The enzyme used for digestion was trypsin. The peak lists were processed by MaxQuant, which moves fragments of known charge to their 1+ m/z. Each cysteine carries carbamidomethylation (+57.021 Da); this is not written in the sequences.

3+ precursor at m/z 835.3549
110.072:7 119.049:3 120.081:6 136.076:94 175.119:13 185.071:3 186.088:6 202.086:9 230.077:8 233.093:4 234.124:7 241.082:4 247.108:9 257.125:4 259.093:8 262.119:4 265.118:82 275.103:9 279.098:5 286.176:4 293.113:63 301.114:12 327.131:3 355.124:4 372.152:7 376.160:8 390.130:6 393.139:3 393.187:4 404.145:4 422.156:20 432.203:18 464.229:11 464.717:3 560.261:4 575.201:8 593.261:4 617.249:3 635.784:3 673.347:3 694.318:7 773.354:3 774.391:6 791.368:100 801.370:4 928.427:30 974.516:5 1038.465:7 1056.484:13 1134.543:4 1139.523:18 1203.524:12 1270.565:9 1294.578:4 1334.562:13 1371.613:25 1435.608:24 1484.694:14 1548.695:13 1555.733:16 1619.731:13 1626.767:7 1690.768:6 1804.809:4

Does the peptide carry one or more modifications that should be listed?
Yes, it carries oxidation on M12 and dioxidation on W19.

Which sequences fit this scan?
YEEYDNAALTMM[Oxidation]QHPTEAW[Dioxidation]R, probability 90%

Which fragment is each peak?
imm(H) = 110.072, imm(Y) = 136.076, y1 = 175.119, int(NA) = 186.088, int(DN) = 230.077, int(TM) = 233.093, int(EE-H2O) = 241.082, int(NAA) = 257.125, int(EE) = 259.093, a2 = 265.118, b2-H2O = 275.103, int(YD) = 279.098, int(ALT) = 286.176, b2 = 293.113, int(DNA) = 301.114, int(DNAA) = 372.152, y2-NH3 = 376.160, int(YDN) = 393.139, y2 = 393.187, b3-H2O = 404.145, b3 = 422.156, y3 = 464.229, y7 2+ = 464.717, y5 = 694.318, y6-H2O = 773.354, y6 = 791.368, y13-H2O 2+ = 801.370, y7 = 928.427, y8 = 1056.484, y9-CH4SO = 1139.523, y9 = 1203.524, y10-CH4SO = 1270.565, y10 = 1334.562, y11-CH4SO = 1371.613, y11 = 1435.608, y12-CH4SO = 1484.694, y12 = 1548.695, y13-CH4SO = 1555.733, y13 = 1619.731, y14-CH4SO = 1626.767, y14 = 1690.768, y15 = 1804.809

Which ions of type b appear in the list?
b2 and b3.

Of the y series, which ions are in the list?
y1, y2, y3, y5, y6, y7, y8, y9, y10, y11, y12, y13, y14 and y15.